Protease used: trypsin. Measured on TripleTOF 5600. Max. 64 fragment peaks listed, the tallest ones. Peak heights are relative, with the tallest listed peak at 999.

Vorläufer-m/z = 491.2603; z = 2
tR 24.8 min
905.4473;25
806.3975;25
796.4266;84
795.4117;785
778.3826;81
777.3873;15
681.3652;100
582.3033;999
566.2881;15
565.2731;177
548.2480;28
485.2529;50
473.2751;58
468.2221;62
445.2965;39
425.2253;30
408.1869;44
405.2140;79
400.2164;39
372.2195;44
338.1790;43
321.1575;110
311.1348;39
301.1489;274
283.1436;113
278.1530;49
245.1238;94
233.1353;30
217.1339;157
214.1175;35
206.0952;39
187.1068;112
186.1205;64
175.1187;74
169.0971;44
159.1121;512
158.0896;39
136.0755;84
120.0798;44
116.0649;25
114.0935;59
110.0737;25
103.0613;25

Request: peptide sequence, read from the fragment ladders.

Precursor record: m/z 491.2603 | charge 2+ | neutral mass 980.506 Da.

y ladder, starting at 19.018 for water plus a proton, read from the C-terminus:
y1 175.1187: +156.1009 = R
y2 338.1790: +163.0603 = Y
y3 485.2529: +147.0739 = F
y4 582.3033: +97.0504 = P
y5 681.3652: +99.0619 = V
y6 795.4117: +114.0465 = N
Gap from the last y ion to MH+: 186.10 = maybe S + V; order not shown

b ions in order from the N-terminus, measured from a proton (1.007):
b2 187.1068: +186.0995 = maybe S + V; order not shown
b3 301.1489: +114.0421 = N
b4 400.2164: +99.0675 = V

Partial sequence: [186.0995]NVPFYR.

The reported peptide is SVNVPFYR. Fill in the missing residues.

186.0995: SV, 186.100 by calculation
Calculated mass 980.508 Da; observed 980.506 Da.

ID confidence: almost certain, 99%
Peak labels: y4 = 582.3033, y6 = 795.4117, a2 = 159.1121, b3 = 301.1489, y4-17 = 565.2731, b3-18 = 283.1436, b2 = 187.1068, y2-17 = 321.1575, y5 = 681.3652, Imm-Y = 136.0755, y6-17 = 778.3826, y1 = 175.1187, y3-17 = 468.2221, y3 = 485.2529, Imm-F = 120.0798, b2-18 = 169.0971, a4 = 372.2195, int(PFY) = 408.1869, y2 = 338.1790, y1-17 = 158.0896, int(FY) = 311.1348, b4 = 400.2164, int(VN) = 214.1175